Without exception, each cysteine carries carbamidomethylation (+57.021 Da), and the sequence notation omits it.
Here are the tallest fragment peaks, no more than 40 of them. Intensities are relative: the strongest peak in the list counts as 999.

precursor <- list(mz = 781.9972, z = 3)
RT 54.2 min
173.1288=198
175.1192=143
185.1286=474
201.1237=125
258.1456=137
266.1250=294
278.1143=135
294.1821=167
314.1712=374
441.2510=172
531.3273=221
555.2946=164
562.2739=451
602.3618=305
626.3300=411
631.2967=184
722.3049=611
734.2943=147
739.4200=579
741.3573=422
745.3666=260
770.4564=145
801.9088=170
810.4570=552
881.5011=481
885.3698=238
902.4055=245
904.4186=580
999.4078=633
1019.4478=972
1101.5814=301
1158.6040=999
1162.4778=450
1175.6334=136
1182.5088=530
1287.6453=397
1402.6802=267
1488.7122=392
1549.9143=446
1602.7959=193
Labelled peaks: 266.13 [b3]; 278.11 [internal-YN]; 294.18 [y2]; 441.25 [y3]; 555.29 [y4]; 562.27 [b6]; 626.33 [y5]; 722.30 [b7]; 734.29 [internal-PAQCYN]; 741.36 [y6]; 885.37 [b8]; 904.42 [y7]; 999.41 [b9]; 1019.45 [y8]; 1162.48 [b10]; 1182.51 [y9]
Proposed sequence: GAHPAQCYNYYDYDANFFK - firm
Mods: only the fixed ones
Molecular formula: C108H138N26O32S
Matched intensity: 45%
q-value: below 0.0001
Order not fixed by the main ion series: G1-H3, P4-Q6, F18-K19
Probably co-isolated: AIEVATGVLSNEGGYAAHASVVAR, charge 3, m/z 781.41; its peaks: 175.12 [y1]; 185.13 [b2]; 314.17 [b3]; 531.33 [y5]; 602.36 [y6]; 739.42 [y7]; 810.46 [y8]; 881.50 [y9]; 1101.58 [y11]; 1158.60 [y12]; 1287.65 [y13]; 1488.71 [y15]

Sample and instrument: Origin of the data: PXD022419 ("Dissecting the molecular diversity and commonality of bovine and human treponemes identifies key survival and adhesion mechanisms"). Sample details: organism: Treponema phagedenis; material: cell pellet. The protease used was trypsin. For these measurements the instrument was Q Exactive.